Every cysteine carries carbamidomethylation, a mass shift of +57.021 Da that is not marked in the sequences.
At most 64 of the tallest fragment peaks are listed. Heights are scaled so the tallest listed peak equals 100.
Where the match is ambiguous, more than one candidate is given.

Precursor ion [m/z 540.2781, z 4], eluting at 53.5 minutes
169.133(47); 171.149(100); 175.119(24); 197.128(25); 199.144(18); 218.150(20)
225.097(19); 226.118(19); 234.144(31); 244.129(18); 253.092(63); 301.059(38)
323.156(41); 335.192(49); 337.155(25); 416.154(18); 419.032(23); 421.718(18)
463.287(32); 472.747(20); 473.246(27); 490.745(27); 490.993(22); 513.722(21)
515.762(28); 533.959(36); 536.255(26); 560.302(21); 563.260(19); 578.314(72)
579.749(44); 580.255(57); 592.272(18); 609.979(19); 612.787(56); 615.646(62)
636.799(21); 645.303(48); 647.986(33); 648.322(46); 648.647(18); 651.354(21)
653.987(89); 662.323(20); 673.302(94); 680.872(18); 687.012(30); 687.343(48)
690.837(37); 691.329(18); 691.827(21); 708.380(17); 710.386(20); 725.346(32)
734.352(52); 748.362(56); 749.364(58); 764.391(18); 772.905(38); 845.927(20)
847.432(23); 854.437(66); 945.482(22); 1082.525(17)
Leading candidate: VVDHYENPRNVGSLDKTSK (high, 99%)
Modified residues: none
Elemental formula: C92H148N28O32
Share of listed intensity explained: 51%
Bonds covered: 15 of 18
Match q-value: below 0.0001
Neutral mass: 2157.083 Da
Annotated peaks: 234.144 (y2); 335.192 (y3); 463.287 (y4); 578.314 (y5); 651.354 (y12++); 708.380 (y13++); 772.905 (y14++); 854.437 (y15++); 615.646 (y16+++); 653.987 (y17+++); 490.745 (y17++++); 687.012 (y18+++); 199.144 (b2); 226.118 (b4++); 612.787 (b10++); 662.323 (b11++); 690.837 (b12++); 734.352 (b13++); 560.302 (y5-H2O); 764.391 (y14-NH3++); 845.927 (y15-NH3++); 725.346 (b13-H2O++); 171.149 (a2); 225.097 (DH-CO internal); 244.129 (DK internal); 253.092 (DH internal); 416.154 (DHY internal); 490.993 (y17++++ M+1); 687.343 (y18+++ M+1)

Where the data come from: Species listed for the study: Homo sapiens and Mus musculus. The peptides result from digestion with trypsin. The mass spectrometer was Q Exactive.